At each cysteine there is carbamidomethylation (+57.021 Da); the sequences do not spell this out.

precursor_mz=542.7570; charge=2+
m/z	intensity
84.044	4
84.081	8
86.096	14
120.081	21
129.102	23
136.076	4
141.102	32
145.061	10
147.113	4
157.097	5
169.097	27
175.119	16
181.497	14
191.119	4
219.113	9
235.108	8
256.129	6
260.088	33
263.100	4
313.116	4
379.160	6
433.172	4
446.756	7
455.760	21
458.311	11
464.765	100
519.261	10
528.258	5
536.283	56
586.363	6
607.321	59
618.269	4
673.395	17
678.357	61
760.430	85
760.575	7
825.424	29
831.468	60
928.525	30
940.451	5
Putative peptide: SGDFAAPTYR (99%)
Calculated monoisotopic mass: 1083.4985 Da | Precursor mass error: +0.9 ppm | Bond coverage: 6 of 9 | Protein: Transcription factor s-ii (Tfiis), central domain-containing protein (TGME49_224660, S8GEU8) | Taxon: Toxoplasma gondii | Order not fixed by the main ion series: S1-G2, P7-Y9
Ions assigned: 120.081 (imm. F); 136.076 (imm. Y); 145.061 (b2+); 175.119 (y1+); 260.088 (b3+); 519.261 (y4-NH3+); 536.283 (y4+); 607.321 (y5+); 678.357 (y6+); 825.424 (y7+); 940.451 (y8+)
Probably co-isolated: GVPASSQGILR (2+, m/z 542.81): 157.097 (b2+); 458.311 (y4+); 586.363 (y5+); 673.395 (y6+); 760.430 (y7+); 831.468 (y8+); 928.525 (y9+)

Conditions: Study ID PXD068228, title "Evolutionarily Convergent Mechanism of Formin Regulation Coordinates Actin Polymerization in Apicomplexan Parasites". The sample is from Toxoplasma gondii ME49. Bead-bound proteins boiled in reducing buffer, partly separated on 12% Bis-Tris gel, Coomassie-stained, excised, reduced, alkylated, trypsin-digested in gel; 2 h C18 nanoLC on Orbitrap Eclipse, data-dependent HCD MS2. Recorded for this sample: strain: ME49; extract: in-gel tryptic digest. Proteins were subjected to digestion with trypsin. The mass spectrometer was Orbitrap Eclipse.